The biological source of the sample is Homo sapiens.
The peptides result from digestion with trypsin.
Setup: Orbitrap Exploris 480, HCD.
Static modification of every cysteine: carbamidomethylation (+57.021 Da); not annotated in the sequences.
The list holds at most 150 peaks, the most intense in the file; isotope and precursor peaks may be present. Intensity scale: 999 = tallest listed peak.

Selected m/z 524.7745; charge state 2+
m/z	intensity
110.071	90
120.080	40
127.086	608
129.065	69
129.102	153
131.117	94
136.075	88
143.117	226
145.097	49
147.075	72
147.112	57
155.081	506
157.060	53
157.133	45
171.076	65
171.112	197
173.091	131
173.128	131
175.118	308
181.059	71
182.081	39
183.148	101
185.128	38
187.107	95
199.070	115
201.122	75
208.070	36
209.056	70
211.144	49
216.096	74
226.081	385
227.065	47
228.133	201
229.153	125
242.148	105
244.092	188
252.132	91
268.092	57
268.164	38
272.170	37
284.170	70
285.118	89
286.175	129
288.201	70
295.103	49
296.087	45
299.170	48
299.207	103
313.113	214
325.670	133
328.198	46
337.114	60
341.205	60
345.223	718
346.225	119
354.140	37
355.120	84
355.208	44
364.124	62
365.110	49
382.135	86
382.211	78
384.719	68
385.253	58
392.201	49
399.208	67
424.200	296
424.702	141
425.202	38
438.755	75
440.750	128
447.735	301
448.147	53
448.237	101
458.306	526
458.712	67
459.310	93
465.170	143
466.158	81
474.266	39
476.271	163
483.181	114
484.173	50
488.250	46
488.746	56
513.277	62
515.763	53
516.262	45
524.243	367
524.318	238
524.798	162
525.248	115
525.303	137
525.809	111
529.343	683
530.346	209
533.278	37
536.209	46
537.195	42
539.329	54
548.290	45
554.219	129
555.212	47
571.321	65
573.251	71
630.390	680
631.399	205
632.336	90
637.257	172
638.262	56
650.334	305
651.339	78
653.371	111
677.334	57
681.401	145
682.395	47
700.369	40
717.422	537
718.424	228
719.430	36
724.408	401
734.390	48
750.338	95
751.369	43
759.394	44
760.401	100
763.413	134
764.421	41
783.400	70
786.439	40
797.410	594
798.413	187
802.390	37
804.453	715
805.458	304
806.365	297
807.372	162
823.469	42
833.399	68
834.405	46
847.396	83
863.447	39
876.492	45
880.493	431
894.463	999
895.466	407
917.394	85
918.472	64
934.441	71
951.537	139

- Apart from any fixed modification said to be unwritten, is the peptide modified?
  No.

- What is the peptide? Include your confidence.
    GPPPEADLPR - probable

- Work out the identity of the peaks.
  127.086: a2, 155.081: b2, 175.118: y1, 252.132: b3, 272.170: y2, 385.253: y3, 399.208: y7^2, 447.735: y8^2, 448.237: y8^2 iso1, 515.763: precursor-18^2, 516.262: precursor-18^2 iso1, 571.321: y5, 797.410: y7, 798.413: y7 iso1, 894.463: y8, 895.466: y8 iso1